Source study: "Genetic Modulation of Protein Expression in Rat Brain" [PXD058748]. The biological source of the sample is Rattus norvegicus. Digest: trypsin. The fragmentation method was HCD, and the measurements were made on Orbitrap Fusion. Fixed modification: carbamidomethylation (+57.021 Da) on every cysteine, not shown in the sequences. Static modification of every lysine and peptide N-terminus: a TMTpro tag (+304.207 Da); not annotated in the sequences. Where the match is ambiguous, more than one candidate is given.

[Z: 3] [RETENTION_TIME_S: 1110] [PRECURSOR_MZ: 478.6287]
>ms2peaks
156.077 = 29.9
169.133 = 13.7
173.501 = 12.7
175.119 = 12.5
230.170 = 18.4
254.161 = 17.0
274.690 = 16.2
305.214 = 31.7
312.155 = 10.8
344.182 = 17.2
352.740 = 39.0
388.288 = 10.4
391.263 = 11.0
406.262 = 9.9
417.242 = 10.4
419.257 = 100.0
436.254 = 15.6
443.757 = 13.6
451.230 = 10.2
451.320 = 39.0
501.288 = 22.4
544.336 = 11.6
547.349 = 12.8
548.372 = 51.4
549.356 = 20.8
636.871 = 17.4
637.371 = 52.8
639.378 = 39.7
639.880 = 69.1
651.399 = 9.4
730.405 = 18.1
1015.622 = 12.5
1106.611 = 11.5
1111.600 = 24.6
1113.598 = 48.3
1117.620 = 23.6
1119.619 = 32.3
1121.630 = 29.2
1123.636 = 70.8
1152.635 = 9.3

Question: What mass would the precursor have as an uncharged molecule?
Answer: M = (m/z − 1.00728) × 3 = 1432.864 Da.

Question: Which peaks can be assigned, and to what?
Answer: 451.320 = y1, 548.372 = y2, 274.690 = y2^2, 352.740 = y3^2, 1015.622 = y6, 419.257 = b1, 730.405 = b4, 443.757 = b5^2, 391.263 = a1, 312.155 = int PVD, 305.214 = cleaved tag

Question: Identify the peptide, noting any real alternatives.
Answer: NPVDRPK
Probability: 95%
Alternatives: none found

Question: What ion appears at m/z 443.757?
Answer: The peak at m/z 443.757 is the ion b5^2, which here means the first 5 residues (NPVDR), charge 2+.

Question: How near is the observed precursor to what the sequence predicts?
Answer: m/z (calc) = 478.6289; error = -0.3 ppm.

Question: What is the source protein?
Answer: Microtubule-associated protein 7 (Map7, A0ABK0L9L9), residues 289 to 295.